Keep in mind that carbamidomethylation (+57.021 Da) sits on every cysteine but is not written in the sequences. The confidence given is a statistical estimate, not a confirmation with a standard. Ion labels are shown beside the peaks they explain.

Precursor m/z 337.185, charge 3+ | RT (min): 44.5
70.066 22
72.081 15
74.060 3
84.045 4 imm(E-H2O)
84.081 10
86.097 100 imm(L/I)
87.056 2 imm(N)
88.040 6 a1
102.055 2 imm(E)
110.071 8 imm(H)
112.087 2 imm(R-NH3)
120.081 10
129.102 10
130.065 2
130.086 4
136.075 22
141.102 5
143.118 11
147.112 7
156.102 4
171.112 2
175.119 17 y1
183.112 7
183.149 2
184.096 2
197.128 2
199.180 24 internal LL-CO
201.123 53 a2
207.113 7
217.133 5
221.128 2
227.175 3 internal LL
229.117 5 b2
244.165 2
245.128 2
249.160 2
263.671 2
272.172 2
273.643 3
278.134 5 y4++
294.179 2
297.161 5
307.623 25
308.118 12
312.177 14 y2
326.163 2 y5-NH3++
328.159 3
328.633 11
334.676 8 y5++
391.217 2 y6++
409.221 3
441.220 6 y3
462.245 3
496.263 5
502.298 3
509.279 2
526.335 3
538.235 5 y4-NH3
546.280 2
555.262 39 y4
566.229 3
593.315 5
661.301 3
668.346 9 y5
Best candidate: DLLINEHR
Confidence: tentative, 50%
Also possible: VEILNEHR [tentative, 50%]

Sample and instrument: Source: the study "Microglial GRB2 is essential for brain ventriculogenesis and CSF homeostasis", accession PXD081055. organism=Mus musculus. Conditions of this sample: material: whole brain; genotype: microglia-specific Grb2 knockout (Cx3cr1-Cre Grb2 fl/fl); health: hydrocephalus. Digestion enzyme: trypsin. Tandem mass spectra were obtained on Q Exactive Plus by means of HCD fragmentation.